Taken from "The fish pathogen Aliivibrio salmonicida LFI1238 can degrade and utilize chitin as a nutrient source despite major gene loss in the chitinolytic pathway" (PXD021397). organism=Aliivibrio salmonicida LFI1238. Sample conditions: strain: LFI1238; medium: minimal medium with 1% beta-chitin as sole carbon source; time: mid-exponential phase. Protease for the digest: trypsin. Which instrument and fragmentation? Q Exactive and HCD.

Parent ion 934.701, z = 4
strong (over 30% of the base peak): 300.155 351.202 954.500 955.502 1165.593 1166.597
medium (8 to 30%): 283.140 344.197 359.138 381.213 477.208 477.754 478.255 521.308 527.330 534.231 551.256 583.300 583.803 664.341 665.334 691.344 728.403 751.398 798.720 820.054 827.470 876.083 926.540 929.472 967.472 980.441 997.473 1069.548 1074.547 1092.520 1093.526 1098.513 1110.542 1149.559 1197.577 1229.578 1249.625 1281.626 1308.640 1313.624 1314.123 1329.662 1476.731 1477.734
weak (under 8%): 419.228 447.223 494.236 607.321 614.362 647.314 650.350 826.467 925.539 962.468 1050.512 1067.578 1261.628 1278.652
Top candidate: GELFGPNGPQLPAPNM[Oxidation]LM[Dioxidation]MDRIPLMSETEGLFGK (20%) / GELFGPNGPQLPAPNM[Oxidation]LMM[Dioxidation]DRIPLMSETEGLFGK (15%) / something else (65%)
The fragments leave the site open.
Fragment assignments (first sequence):
351.202 → y(3)
521.308 → y(5)
650.350 → y(6)
751.398 → y(7)
967.472 → y(9)
1098.513 → y(10)
1308.640 → y(12)
1050.512 → y(18)^2
1229.578 → y(21)^2
820.054 → y(21)^3
1313.624 → y(23)^2
876.083 → y(23)^3
300.155 → b(3)
447.223 → b(4)
997.473 → b(10)
1278.652 → b(13)
1197.577 → y(21)-64^2
1281.626 → y(23)-64^2
980.441 → b(10)-17
1093.526 → b(11)-17
1261.628 → b(13)-17
419.228 → a(4)
283.140 → internal GPQ
359.138 → internal PNM[Oxidation]
494.236 → internal PNGPQ
607.321 → internal PNGPQL
1314.123 → y(23)^2 iso1